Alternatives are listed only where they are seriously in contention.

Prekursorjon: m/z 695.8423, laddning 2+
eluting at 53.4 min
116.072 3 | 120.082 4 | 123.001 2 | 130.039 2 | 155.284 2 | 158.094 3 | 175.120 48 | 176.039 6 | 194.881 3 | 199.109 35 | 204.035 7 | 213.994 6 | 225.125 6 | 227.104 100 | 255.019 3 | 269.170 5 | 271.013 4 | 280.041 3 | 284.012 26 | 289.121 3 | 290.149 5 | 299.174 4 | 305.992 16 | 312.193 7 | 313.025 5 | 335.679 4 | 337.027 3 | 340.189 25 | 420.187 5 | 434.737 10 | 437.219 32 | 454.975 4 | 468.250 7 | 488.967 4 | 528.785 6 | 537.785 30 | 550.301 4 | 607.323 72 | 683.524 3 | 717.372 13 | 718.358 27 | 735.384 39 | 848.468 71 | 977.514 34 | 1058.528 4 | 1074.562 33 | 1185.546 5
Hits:
#1 [+43.0058]-C[+57.0215]LPEIQGIFDR - probable, 90%
Mods: carbamylation on the N-terminus and carbamidomethylation on C1; Intensity explained: 80%; Cleavages seen: 9 of 10; Protein: Nuclear receptor-binding factor 2 (NRBF2, Q96F24); Location: 126-136; Organism: Homo sapiens; Neutral mass: 1389.670 Da
Peak assignments:
* 175.120 = y1
* 290.149 = y2
* 437.219 = y3
* 550.301 = y4
* 607.323 = y5
* 735.384 = y6
* 848.468 = y7
* 977.514 = y8
* 1074.562 = y9
* 537.785 = y9++
* 158.094 = y1-NH3
* 420.187 = y3-NH3
* 717.372 = y6-H2O
* 718.358 = y6-NH3
* 528.785 = y9-H2O++
* 199.109 = int. PE-CO
* 227.104 = int. PE
* 299.174 = int. IQG
* 340.189 = int. LPE
* 468.250 = int. PEIQ
* 120.082 = imm F

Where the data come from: The sample derives from Homo sapiens. The proteins underwent trypsin digestion. These are HCD spectra.